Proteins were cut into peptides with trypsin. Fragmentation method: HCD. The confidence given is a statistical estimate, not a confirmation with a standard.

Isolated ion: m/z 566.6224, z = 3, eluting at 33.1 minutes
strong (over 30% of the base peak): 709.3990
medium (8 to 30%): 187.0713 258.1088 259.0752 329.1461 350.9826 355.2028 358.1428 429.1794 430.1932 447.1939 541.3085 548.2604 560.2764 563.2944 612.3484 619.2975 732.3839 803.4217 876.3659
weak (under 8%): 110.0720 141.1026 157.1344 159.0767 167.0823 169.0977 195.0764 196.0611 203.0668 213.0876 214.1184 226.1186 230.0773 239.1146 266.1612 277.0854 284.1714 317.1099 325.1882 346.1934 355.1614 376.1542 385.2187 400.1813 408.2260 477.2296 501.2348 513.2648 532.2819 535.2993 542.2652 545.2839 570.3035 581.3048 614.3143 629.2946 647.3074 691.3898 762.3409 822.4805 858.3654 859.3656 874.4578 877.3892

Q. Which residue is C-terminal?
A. The residue is lysine (K).

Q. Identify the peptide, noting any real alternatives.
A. EM[+15.9949]VALSDNIPAGVTHK, firm, 99%

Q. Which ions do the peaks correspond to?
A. 284.1714 -> y2; 385.2187 -> y3; 541.3085 -> y5; 612.3484 -> y6; 709.3990 -> y7; 355.2028 -> y7++; 822.4805 -> y8; 277.0854 -> b2; 376.1542 -> b3; 447.1939 -> b4; 560.2764 -> b5; 647.3074 -> b6; 762.3409 -> b7; 266.1612 -> y2-H2O; 691.3898 -> y7-H2O; 346.1934 -> y7-H2O++; 213.0876 -> b2-CH4SO; 259.0752 -> b2-H2O; 358.1428 -> b3-H2O; 429.1794 -> b4-H2O; 542.2652 -> b5-H2O; 629.2946 -> b6-H2O; 858.3654 -> b8-H2O; 532.2819 -> a5; 141.1026 -> internal PA-CO; 169.0977 -> internal PA; 203.0668 -> internal SD; 226.1186 -> internal PAG; 230.0773 -> internal DN; 239.1146 -> internal TH; 317.1099 -> internal SDN; 325.1882 -> internal NIP; 430.1932 -> internal LSDN; 563.2944 -> internal PAGVTH; 110.0720 -> H immonium

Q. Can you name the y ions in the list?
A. y2, y3, y5, y6, y7 and y8.